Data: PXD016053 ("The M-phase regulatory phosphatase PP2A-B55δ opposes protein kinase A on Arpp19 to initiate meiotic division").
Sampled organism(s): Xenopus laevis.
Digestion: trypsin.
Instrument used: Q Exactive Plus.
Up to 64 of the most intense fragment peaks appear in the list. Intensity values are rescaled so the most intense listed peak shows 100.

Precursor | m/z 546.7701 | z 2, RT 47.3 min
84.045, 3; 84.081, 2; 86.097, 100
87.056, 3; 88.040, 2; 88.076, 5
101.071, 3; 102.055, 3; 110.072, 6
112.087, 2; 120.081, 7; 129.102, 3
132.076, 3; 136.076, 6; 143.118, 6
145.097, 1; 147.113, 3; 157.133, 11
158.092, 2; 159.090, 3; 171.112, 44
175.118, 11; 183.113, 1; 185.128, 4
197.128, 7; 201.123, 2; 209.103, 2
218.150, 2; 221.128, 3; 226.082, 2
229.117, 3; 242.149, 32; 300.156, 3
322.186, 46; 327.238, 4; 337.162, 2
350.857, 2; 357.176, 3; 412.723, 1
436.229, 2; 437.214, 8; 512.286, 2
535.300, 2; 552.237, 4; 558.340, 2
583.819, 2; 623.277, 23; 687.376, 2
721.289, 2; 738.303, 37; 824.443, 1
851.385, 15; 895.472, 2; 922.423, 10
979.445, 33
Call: IGALDADDFR
Probability correct: 99%
Mods: none
Explained intensity: 83%
Protein's organism: Xenopus laevis
Fragment annotation: 175.118 is y1 +R | 322.186 is y2 +F | 437.214 is y3 +D | 552.237 is y4 +D | 623.277 is y5 +A | 738.303 is y6 +D | 851.385 is y7 +L | 922.423 is y8 +A | 979.445 is y9 +G | 171.112 is b2 +IG | 242.149 is b3 +A | 158.092 is y1-17 | 143.118 is a2 | 157.133 is int AL-28 | 185.128 is int AL | 201.123 is int LD-28 | 229.117 is int LD | 300.156 is int ALD | 357.176 is int GALD | 86.097 is imm L/I | 88.040 is imm D | 112.087 is imm R-17 | 120.081 is imm F